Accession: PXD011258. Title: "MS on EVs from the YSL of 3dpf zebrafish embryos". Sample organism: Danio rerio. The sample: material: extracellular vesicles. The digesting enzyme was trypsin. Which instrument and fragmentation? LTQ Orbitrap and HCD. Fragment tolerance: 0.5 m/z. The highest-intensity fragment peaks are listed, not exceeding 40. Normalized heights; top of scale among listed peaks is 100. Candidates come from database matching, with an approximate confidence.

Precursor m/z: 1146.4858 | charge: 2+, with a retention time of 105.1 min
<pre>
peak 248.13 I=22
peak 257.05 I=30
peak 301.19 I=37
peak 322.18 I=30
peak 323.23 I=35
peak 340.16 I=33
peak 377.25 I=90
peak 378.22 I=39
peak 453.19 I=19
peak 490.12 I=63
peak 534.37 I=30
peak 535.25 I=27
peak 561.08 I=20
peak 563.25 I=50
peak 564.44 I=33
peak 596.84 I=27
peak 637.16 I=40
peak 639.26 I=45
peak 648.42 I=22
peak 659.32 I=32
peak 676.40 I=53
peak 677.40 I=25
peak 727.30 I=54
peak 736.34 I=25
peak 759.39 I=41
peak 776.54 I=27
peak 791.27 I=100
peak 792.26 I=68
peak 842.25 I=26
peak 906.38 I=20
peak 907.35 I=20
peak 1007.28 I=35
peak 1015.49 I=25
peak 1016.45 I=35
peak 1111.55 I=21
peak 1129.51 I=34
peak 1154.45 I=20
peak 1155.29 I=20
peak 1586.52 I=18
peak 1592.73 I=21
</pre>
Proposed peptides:
1) SC[+57.0215]ELFATTDIFTDPC[+57.0215]PDM[+15.9949]R (0.99)
PTMs: carbamidomethylation on C2, carbamidomethylation on C15 and oxidation on M18
Molecular formula: C96H146N24O35S3
Monoisotopic mass: 2290.9545 Da
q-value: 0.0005
Peak annotations: 322.18 -> y2+, 534.37 -> y4+, 791.27 -> y6+, 906.38 -> y7+, 1007.28 -> y8+, 1154.45 -> y9+, 248.13 -> b2+, 377.25 -> b3+, 490.12 -> b4+, 637.16 -> b5+